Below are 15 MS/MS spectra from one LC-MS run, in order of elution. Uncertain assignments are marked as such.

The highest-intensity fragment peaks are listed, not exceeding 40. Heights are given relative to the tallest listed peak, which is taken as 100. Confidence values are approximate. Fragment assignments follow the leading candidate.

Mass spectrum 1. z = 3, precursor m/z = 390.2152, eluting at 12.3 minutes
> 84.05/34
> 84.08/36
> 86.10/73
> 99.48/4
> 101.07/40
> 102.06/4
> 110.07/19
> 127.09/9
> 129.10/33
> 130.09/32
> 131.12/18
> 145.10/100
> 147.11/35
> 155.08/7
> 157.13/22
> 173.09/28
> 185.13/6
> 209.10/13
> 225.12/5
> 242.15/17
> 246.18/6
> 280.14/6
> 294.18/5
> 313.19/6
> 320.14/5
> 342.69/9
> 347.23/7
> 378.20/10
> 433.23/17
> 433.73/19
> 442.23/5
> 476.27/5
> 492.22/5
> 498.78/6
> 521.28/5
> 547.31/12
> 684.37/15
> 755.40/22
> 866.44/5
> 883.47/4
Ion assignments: 147.11 (y1), 246.18 (y2), 347.23 (y3), 476.27 (y4), 547.31 (y5), 684.37 (y6), 342.69 (y6++), 755.40 (y7), 378.20 (y7++), 883.47 (y8), 442.23 (y8++), 498.78 (y9++), 173.09 (b2), 129.10 (y1-H2O), 130.09 (y1-NH3), 866.44 (y8-NH3), 433.23 (y8-H2O++), 433.73 (y8-NH3++), 155.08 (b2-H2O), 145.10 (a2), 157.13 (int AL-CO), 185.13 (int AL), 209.10 (int AH), 242.15 (int LQ), 280.14 (int AHA), 313.19 (int ALQ), 84.05 (imm E-H2O), 84.08 (imm K-NH3), 86.10 (imm L/I), 101.07 (imm Q), 102.06 (imm E), 110.07 (imm H)
Peptide: TALQAHAETVK
Match confidence: 0.99
Mass error: -0.9 ppm; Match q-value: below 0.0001; Measured neutral mass: 1167.624 Da

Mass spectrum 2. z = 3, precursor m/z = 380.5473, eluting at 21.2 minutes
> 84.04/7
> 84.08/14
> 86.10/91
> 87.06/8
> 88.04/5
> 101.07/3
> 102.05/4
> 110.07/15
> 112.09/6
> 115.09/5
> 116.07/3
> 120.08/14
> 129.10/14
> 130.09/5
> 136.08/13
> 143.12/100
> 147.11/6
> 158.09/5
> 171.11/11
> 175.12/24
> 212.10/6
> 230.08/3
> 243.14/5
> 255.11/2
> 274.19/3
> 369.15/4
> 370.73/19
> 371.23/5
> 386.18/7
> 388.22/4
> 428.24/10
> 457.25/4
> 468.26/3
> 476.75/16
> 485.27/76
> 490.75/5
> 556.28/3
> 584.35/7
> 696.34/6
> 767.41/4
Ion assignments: 175.12 (y1), 274.19 (y2), 243.14 (y4++), 584.35 (y5), 370.73 (y6++), 428.24 (y7++), 485.27 (y8++), 171.11 (b2), 556.28 (b5), 158.09 (y1-NH3), 476.75 (y8-NH3++), 143.12 (a2), 212.10 (int PN), 230.08 (int ND), 386.18 (int NDR), 86.10 (imm L/I), 87.06 (imm N), 88.04 (imm D), 112.09 (imm R-NH3)
Peptide: GLNDRVPNVR
Match confidence: 0.99
Mass error: -0.6 ppm; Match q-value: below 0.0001; Measured neutral mass: 1138.620 Da

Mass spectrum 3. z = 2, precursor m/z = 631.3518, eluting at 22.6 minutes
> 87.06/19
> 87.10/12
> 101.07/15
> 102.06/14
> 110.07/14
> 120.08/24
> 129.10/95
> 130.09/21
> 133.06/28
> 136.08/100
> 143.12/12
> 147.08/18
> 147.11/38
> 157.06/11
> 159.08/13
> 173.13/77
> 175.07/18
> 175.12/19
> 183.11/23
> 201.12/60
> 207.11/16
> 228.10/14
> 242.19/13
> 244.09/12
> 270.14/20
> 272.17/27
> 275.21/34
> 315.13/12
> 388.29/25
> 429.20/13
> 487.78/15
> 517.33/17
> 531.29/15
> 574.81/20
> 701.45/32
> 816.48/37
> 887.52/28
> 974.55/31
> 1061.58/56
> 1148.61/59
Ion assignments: 147.11 (y1), 275.21 (y2), 388.29 (y3), 517.33 (y4), 701.45 (y6), 816.48 (y7), 887.52 (y8), 974.55 (y9), 487.78 (y9++), 1061.58 (y10), 531.29 (y10++), 1148.61 (y11), 574.81 (y11++), 201.12 (b2), 129.10 (y1-H2O), 130.09 (y1-NH3), 183.11 (b2-H2O), 270.14 (b3-H2O), 173.13 (a2), 147.08 (int SS-CO), 157.06 (int SS-H2O), 159.08 (int SA), 175.07 (int SS), 242.19 (int IK), 429.20 (int DALE), 102.06 (imm E)
Peptide: ISSSADALEIKK
Match confidence: 0.99
Mass error: -2.8 ppm; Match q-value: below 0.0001; Measured neutral mass: 1260.689 Da

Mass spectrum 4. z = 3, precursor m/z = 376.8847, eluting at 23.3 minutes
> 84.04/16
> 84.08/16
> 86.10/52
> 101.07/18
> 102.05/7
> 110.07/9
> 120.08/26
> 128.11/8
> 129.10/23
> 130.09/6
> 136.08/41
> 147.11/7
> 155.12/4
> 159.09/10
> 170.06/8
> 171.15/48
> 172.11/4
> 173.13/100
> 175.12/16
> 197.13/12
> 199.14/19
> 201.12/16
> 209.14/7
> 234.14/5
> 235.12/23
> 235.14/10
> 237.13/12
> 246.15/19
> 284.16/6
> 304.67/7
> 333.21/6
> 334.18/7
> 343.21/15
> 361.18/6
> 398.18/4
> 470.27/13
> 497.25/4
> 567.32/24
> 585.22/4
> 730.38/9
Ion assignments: 147.11 (y1), 234.14 (y2), 333.21 (y3), 470.27 (y4), 567.32 (y5), 284.16 (y5++), 730.38 (y6), 201.12 (b2), 129.10 (y1-H2O), 130.09 (y1-NH3), 173.13 (a2), 334.18 (int PHV), 398.18 (int YPH), 497.25 (int VYPH), 84.08 (imm K-NH3), 110.07 (imm H), 136.08 (imm Y)
Peptide: TVVVYPHVSK
Match confidence: 0.99
Mass error: -1.4 ppm; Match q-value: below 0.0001; Measured neutral mass: 1127.632 Da

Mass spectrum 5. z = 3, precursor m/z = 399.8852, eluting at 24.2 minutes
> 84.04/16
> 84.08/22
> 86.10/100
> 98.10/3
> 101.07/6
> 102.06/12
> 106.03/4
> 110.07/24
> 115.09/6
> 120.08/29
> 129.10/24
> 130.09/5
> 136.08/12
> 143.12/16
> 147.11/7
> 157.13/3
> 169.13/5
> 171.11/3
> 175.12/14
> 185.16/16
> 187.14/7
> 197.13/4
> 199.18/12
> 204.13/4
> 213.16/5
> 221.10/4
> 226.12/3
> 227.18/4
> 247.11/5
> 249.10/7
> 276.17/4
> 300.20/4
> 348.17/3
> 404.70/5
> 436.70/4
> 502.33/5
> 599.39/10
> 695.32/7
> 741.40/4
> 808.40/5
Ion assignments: 175.12 (y1), 436.70 (y7++), 213.16 (b2), 695.32 (y6-CH4SO), 808.40 (y7-CH4SO), 404.70 (y7-CH4SO++), 185.16 (a2), 86.10 (imm L/I), 110.07 (imm H)
Peptide: VLILDNHAM(+15.99)R
Match confidence: 0.90
Mass error: +0.2 ppm; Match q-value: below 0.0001; Measured neutral mass: 1196.634 Da

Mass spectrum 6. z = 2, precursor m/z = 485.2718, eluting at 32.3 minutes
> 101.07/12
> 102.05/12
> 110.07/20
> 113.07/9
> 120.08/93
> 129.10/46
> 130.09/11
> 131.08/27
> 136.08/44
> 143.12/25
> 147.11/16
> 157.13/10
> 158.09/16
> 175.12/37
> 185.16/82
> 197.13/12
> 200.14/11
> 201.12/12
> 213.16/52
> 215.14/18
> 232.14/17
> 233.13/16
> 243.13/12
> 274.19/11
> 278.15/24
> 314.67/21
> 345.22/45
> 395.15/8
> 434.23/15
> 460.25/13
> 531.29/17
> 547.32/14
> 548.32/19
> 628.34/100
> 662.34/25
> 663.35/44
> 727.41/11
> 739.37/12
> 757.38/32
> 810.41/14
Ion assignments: 175.12 (y1), 232.14 (y2), 345.22 (y3), 460.25 (y4), 531.29 (y5), 628.34 (y6), 314.67 (y6++), 757.38 (y7), 213.16 (b2), 158.09 (y1-NH3), 739.37 (y7-H2O), 185.16 (a2), 215.14 (int LE-CO), 243.13 (int LE), 102.05 (imm E)
Peptide: VLEPADIGR
Match confidence: 0.99
Mass error: -0.0 ppm; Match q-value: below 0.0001; Measured neutral mass: 968.529 Da

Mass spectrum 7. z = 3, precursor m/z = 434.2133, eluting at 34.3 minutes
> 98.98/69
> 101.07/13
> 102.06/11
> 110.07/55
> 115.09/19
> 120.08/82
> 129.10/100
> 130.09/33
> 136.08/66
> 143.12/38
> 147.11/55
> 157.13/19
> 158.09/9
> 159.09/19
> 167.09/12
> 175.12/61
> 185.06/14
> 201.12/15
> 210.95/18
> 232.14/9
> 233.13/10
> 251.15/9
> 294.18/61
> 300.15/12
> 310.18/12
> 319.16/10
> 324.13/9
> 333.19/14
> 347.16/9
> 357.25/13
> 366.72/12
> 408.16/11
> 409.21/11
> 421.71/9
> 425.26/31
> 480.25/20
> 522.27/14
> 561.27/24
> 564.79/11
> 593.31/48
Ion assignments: 147.11 (y1), 294.18 (y2), 409.21 (y3), 480.25 (y4), 564.79 (y9++), 561.27 (b5), 129.10 (y1-H2O), 130.09 (y1-NH3), 300.15 (int IAD), 408.16 (int PYM(+15.99)), 120.08 (imm F), 136.08 (imm Y)
Peptide: DGKPYM(+15.99)IADFK
Match confidence: 0.99
Mass error: +0.9 ppm; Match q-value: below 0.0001; Measured neutral mass: 1299.618 Da

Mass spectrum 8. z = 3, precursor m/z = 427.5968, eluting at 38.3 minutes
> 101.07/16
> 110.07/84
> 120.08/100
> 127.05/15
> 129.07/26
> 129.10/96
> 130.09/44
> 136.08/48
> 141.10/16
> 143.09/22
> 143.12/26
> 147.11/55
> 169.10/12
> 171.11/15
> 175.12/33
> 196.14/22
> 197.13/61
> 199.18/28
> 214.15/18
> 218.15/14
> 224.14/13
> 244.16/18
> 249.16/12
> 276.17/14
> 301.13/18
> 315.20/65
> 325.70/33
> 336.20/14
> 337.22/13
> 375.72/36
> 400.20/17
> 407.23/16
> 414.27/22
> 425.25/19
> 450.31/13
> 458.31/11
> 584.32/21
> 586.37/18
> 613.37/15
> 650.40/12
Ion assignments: 147.11 (y1), 218.15 (y2), 315.20 (y3), 414.27 (y4), 650.40 (y6), 325.70 (y6++), 407.23 (y7++), 129.10 (y1-H2O), 130.09 (y1-NH3), 224.14 (b2-H2O), 337.22 (b3-H2O), 450.31 (b4-H2O), 613.37 (b5-H2O), 375.72 (b6-H2O++), 425.25 (b7-H2O++), 101.07 (a1), 214.15 (a2), 141.10 (int PA-CO), 169.10 (int PA), 197.13 (int VP), 301.13 (int YH), 336.20 (int HVV), 400.20 (int YHV), 110.07 (imm H), 136.08 (imm Y)
Peptide: QILLYHVVPAK
Match confidence: 0.99
Mass error: +2.6 ppm; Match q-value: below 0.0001; Measured neutral mass: 1279.769 Da

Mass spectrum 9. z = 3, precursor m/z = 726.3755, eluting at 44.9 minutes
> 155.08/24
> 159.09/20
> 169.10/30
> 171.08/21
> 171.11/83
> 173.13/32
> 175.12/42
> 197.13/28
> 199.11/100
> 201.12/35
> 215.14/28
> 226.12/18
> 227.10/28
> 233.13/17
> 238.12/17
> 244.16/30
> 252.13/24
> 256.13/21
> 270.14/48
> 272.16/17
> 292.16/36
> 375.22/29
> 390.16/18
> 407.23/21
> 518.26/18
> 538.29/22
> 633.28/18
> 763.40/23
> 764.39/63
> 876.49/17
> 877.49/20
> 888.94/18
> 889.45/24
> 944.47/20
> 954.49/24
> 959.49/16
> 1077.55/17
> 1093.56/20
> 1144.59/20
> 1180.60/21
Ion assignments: 375.22 (y3), 538.29 (y4), 764.39 (y6), 954.49 (y17++), 199.11 (b2), 270.14 (b3), 252.13 (b3-H2O), 171.11 (a2), 226.12 (int APG), 238.12 (int PGT-H2O), 256.13 (int PGT), 272.16 (int TVA), 390.16 (int YPE), 518.26 (int PEYK), 633.28 (int PEYKD)
Peptide: TPAPGTVAGLKEQYPEYKDL
Match confidence: 0.90
Mass error: -0.2 ppm; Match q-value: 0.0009; Measured neutral mass: 2176.105 Da

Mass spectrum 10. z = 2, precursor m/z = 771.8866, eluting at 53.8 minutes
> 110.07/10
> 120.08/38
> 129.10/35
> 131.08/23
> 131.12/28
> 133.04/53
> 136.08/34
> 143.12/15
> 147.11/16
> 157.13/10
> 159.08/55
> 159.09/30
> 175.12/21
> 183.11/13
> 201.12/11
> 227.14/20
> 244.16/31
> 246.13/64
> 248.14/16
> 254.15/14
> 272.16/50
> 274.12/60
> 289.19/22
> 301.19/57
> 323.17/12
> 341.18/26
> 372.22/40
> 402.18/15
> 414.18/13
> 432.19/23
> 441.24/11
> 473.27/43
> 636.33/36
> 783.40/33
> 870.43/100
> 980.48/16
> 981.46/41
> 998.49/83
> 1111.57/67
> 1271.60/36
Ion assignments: 147.11 (y1), 244.16 (y2), 301.19 (y3), 372.22 (y4), 473.27 (y5), 636.33 (y6), 783.40 (y7), 870.43 (y8), 998.49 (y9), 1111.57 (y10), 1271.60 (y11), 159.08 (b2), 272.16 (b3), 432.19 (b4), 129.10 (y1-H2O), 227.14 (y2-NH3), 980.48 (y9-H2O), 981.46 (y9-NH3), 254.15 (b3-H2O), 414.18 (b4-H2O), 131.08 (a2), 246.13 (int LC(+57.02)-CO), 274.12 (int LC(+57.02)), 402.18 (int C(+57.02)LQ), 120.08 (imm F), 133.04 (imm C(cam)), 136.08 (imm Y)
Peptide: SALC(+57.02)LQSFYTAGPK
Match confidence: 0.99
Mass error: +2.5 ppm; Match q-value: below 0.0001; Measured neutral mass: 1541.759 Da

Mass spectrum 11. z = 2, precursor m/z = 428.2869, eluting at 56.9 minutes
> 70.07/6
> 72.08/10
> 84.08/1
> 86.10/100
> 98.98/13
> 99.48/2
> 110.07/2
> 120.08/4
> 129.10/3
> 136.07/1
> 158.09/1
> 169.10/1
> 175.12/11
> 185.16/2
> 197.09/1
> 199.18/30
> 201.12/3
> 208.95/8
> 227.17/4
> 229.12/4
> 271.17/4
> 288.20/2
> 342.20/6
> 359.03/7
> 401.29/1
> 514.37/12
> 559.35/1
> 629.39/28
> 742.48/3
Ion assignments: 175.12 (y1), 288.20 (y2), 401.29 (y3), 514.37 (y4), 629.39 (y5), 742.48 (y6), 227.17 (b2), 342.20 (b3), 158.09 (y1-NH3), 271.17 (y2-NH3), 199.18 (a2), 201.12 (int ID-CO), 229.12 (int ID), 86.10 (imm L/I)
Peptide: LIDLLIR
Match confidence: 0.50
Runners-up: ILDLLLR (0.50)
I/L variants: identical fragment masses.
Measured neutral mass: 854.559 Da

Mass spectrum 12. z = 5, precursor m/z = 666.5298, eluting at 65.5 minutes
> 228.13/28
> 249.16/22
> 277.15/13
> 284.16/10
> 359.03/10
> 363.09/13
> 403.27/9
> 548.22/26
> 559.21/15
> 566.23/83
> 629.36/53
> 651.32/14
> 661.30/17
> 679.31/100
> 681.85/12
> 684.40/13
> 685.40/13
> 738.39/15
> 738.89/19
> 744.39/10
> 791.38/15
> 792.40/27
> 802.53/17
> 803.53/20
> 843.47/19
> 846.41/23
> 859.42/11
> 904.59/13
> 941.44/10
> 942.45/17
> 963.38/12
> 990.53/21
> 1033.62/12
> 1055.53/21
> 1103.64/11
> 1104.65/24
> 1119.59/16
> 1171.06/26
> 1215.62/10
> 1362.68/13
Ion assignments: 403.27 (y3), 629.36 (y5), 744.39 (y6), 859.42 (y7), 1215.62 (y10), 1362.68 (y11), 681.85 (y11++), 738.39 (y12++), 1171.06 (y19++), 846.41 (y21+++), 566.23 (b6), 679.31 (b7), 792.40 (b8), 548.22 (b6-H2O), 661.30 (b7-H2O), 651.32 (a7), 228.13 (int QV), 284.16 (int PVS), 363.09 (int SC(+57.02)D), 559.21 (int PVSC(+57.02)D), 738.89 (y12++ isotope)
Peptide: EHGGGQILPVSC(+57.02)DFEQVLFDLKDDPEKQK
Match confidence: 0.90
Mass error: +1.3 ppm; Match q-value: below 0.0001; Measured neutral mass: 3327.613 Da

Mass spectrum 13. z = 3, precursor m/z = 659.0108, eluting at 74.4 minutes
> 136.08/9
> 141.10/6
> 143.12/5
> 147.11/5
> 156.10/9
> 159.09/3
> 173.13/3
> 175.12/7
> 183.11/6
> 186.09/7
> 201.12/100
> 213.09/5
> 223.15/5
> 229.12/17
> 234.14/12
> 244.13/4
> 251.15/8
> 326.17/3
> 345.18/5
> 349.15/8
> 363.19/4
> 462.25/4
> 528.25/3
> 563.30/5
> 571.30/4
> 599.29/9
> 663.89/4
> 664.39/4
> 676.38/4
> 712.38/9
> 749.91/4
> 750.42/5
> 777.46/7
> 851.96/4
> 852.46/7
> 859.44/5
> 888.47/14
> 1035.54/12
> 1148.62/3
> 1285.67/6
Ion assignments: 147.11 (y1), 234.14 (y2), 363.19 (y3), 462.25 (y4), 563.30 (y5), 676.38 (y6), 888.47 (y8), 1035.54 (y9), 1148.62 (y10), 1285.67 (y11), 229.12 (b2), 345.18 (y3-H2O), 201.12 (a2), 186.09 (int AN), 213.09 (int PD), 223.15 (int LH-CO), 251.15 (int LH), 326.17 (int PDI), 349.15 (int ANY), 528.25 (int NYLH), 136.08 (imm Y)
Peptide: DIANYLHIFPDITVESK
Match confidence: 0.99
Mass error: +0.4 ppm; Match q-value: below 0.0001; Measured neutral mass: 1974.011 Da

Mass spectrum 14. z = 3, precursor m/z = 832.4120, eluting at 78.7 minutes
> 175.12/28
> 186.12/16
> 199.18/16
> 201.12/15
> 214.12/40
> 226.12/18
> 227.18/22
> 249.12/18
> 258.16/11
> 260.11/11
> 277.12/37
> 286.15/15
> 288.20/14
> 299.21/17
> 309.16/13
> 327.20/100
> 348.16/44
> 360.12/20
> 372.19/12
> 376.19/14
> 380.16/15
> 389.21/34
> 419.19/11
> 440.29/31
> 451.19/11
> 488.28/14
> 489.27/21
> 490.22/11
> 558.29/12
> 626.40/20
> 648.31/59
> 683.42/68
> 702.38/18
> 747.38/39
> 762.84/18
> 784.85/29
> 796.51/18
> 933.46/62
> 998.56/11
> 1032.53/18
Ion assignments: 389.21 (y3), 488.28 (y4), 648.31 (y5), 747.38 (y6), 933.46 (y7), 1032.53 (y8), 277.12 (b2), 348.16 (b3), 372.19 (y3-NH3), 249.12 (a2), 226.12 (int APG), 327.20 (int ALAA)
Peptide: FEALAAPGATFGSGWVWVC(+57.02)VNQK
Match confidence: 0.90
Mass error: +1.5 ppm; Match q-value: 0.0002; Measured neutral mass: 2494.214 Da

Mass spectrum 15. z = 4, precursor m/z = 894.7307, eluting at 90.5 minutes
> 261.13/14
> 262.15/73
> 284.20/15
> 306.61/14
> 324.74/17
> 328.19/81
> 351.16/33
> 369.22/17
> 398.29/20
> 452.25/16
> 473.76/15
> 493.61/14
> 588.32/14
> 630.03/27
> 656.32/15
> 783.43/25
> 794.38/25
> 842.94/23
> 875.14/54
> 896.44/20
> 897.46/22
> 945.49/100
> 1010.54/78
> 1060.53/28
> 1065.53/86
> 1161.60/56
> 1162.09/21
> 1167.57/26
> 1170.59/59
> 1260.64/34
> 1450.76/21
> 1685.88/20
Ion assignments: 262.15 (y2), 945.49 (y8), 1060.53 (y9), 1260.64 (y11), 842.94 (y15++), 1065.53 (y20++), 1170.59 (y22++), 328.19 (b3), 783.43 (b7), 897.46 (b8), 1010.54 (b9), 1161.60 (y22-H2O++), 1162.09 (y22-NH3++), 369.22 (int PLGT)
Peptide: DLVLQDVNILLPLGTTDAPVVESIDGVFKHDSR
Match confidence: 0.90
Mass error: +1.5 ppm; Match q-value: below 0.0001; Measured neutral mass: 3574.894 Da

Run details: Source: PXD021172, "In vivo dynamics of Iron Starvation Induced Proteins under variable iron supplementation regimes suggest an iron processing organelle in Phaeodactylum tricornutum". The specimen is from Phaeodactylum tricornutum. Sample details: material: cells. Enzyme used for proteolysis: trypsin. Mass spectrometer: Q Exactive Plus.